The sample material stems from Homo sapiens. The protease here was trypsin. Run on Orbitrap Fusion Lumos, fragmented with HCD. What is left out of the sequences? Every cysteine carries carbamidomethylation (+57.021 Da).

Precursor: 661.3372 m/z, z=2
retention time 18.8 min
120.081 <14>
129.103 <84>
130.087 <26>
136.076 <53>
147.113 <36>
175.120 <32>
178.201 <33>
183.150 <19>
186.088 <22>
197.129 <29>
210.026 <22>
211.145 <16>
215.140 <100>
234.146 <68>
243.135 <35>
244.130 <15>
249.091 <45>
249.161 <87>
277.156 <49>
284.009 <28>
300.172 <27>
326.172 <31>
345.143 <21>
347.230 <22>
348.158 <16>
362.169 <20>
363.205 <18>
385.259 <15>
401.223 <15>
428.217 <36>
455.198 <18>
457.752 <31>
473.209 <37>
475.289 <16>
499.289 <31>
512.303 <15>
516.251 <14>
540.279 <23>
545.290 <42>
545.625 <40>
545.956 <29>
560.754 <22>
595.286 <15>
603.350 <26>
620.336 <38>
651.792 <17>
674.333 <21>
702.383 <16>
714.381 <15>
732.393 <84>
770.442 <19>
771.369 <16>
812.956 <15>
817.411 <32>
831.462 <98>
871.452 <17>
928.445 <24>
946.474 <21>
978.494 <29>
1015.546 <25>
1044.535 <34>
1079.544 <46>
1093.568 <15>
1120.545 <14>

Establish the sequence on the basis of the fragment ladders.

Precursor m/z = 661.3372, charge = 2+, neutral mass = 1320.660 Da.

Start at 19.018 (water plus a proton) and follow the y series from the C-terminus:
y1 147.113: +128.095 = K
y2 234.146: +87.033 = S
y3 347.230: +113.084 = L/I
y4 475.289: +128.059 = Q
y5 603.350: +128.061 = Q
y6 732.393: +129.043 = E
y7 831.462: +99.069 = V
y8 978.494: +147.032 = M(+15.99)
y9 1079.544: +101.050 = T
The whole peptide (MH+) lies 242.12 above the last y ion, matching a gap, perhaps E + L/I, or K + N

From these steps alone: {242.12}TM[Oxidation]VEQQLSK. L = Leu or Ile.

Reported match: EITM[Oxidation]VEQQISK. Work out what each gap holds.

- EI: calculated 242.127, observed 242.12
Whole peptide: calculated 1320.660 Da, measured 1320.660.

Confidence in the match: 0.99
Ions assigned: y1-H2O+ = 129.103; y1-NH3+ = 130.087; y1+ = 147.113; a2+ = 215.140; y2+ = 234.146; b2+ = 243.135; b3-H2O+ = 326.172; y3+ = 347.230; internal TM[Oxidation]V = 348.158; b4-H2O+ = 473.209; y4+ = 475.289; y9++ = 540.279; y5+ = 603.350; y6-H2O+ = 714.381; y6+ = 732.393; y7+ = 831.462; y8+ = 978.494; y9-CH4SO+ = 1015.546; y9+ = 1079.544